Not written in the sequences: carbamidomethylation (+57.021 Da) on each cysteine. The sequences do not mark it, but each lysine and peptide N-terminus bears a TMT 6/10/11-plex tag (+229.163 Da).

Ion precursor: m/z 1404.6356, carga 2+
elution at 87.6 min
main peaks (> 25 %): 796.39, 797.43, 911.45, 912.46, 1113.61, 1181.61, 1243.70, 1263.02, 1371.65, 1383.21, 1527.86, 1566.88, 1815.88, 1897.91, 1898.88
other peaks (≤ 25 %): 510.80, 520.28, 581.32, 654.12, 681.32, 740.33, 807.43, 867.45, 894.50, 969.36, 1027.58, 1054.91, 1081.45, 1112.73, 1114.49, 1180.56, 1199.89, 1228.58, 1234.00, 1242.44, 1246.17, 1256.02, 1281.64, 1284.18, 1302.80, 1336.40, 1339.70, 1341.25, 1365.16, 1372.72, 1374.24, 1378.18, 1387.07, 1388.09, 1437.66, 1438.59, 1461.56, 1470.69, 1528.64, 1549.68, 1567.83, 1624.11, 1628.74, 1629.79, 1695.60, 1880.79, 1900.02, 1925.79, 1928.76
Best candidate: YGSGSGQQSVTGVEESDDANSYWR
Probability: 0.90
Alternatives: none
Molecular formula: C115[13C]4H175N32[15N]O46
Error: +3.3 ppm
Matched intensity: 51%
Protein match: Stromal cell-derived factor 2-like protein 1 (Sdf2l1, Q9ESP1)
Taxon: Mus musculus
Precursor neutral mass: 2807.257 Da
Order not fixed by the main ion series: Y1-S5, G6-S9, S16-D17, A19-R24
Assigned peaks: {"796.39": "y6", "911.45": "y7", "912.46": "y7 M+1", "1371.65": "y11", "1897.91": "b17", "1566.88": "b14", "797.43": "y6 M+1", "1113.61": "y9", "1527.86": "y13", "1628.74": "y14", "1114.49": "y9 M+1", "1880.79": "b17-NH3", "1567.83": "b14 M+1", "1081.45": "b9", "1629.79": "y14 M+1", "1925.79": "y17-NH3", "681.32": "b5", "1437.66": "b13", "1372.72": "y11 M+1", "1281.64": "b11", "1242.44": "y10", "1470.69": "y12", "894.50": "y7-NH3", "1438.59": "b13 M+1", "1180.56": "b10", "1549.68": "b14-NH3"}

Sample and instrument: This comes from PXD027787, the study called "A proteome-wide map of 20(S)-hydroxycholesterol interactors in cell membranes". This one is from Mus musculus. Recorded for this sample: strain: NIH3T3; material: cell lysate; extract: biotinylated 20(S)-hydroxycholesterol probe pulldown; method: TMT6plex labelling, real-time search. enzyme=trypsin. MS2 fragmentation method: CID. Fragment masses are of low resolution, good to about 0.5 m/z.